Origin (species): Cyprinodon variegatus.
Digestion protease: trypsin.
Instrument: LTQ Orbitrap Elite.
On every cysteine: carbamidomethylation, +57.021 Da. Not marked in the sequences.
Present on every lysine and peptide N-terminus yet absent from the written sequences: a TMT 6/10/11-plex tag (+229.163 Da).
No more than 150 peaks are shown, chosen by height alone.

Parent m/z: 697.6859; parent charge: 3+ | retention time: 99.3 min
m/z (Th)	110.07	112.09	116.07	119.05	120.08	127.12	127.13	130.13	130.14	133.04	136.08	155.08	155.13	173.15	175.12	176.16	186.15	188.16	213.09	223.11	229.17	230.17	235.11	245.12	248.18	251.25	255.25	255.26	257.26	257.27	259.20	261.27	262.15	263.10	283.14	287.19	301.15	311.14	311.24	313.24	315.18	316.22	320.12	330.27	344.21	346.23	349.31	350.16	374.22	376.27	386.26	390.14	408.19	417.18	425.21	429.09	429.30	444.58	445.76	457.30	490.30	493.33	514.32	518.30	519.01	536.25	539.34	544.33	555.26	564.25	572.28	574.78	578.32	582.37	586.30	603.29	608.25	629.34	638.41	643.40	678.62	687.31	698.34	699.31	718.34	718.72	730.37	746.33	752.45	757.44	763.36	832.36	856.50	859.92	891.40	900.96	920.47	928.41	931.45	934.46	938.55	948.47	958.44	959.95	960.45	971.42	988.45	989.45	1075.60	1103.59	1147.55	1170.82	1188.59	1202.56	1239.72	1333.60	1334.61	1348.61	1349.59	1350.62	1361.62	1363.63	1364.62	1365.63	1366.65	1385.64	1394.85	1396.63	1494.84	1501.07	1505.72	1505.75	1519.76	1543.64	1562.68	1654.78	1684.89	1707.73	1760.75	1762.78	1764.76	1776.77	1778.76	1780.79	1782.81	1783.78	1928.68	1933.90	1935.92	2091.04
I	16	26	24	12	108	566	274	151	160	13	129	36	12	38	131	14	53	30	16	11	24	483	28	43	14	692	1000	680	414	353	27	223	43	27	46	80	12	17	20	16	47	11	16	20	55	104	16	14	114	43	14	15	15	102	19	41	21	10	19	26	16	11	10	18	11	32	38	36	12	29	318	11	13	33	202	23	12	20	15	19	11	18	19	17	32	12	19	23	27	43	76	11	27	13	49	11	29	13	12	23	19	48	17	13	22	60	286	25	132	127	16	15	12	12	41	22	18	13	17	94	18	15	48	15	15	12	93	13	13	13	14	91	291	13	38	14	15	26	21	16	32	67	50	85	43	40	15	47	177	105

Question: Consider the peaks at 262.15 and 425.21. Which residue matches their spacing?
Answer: Peak-to-peak difference 163.06; matches tyrosine (Y), residue mass 163.06.

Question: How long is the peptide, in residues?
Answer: A total of 14 residues.

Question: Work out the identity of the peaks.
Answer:
mz,ion
112.09,imm(R-NH3)
120.08,imm(F)
127.12,tag reporter
127.13,tag reporter
130.13,tag reporter
130.14,tag reporter
133.04,imm(C(cam))
136.08,imm(Y)
175.12,y1
230.17,tag ion
245.12,y2-NH3
259.20,a1
262.15,y2
287.19,b1
320.12,internal GFD
346.23,a2
374.22,b2
408.19,y3-NH3
417.18,internal PGFD
425.21,y3
555.26,y4-NH3
564.25,internal PGFDF
572.28,y4
586.30,b4
629.34,b8^2+
687.31,y5
718.34,a5
730.37,internal PDCK
746.33,b5
891.40,y7
971.42,y8-NH3
988.45,y8
989.45,y8 iso1
1075.60,a6
1103.59,b6
1505.75,y10
1519.76,b10
2091.04,precursor

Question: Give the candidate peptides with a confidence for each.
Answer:
1. GSPDCKPGFDFYSR (confidence 0.99)

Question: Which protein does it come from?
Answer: Phenazine biosynthesis like protein domain containing (A0A3Q2CSM0), residues 202 to 215 (other genes whose proteins hold it: 1).

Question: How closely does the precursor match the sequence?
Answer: The mass error is +2.9 ppm, as the calculated m/z is 697.6838.

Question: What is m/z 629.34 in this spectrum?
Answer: For m/z 629.34, the assignment is b8^2+: the first 8 residues (GSPDCKPG), charge 2+.

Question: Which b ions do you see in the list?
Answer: b1, b2, b4, b5, b6, b8 and b10.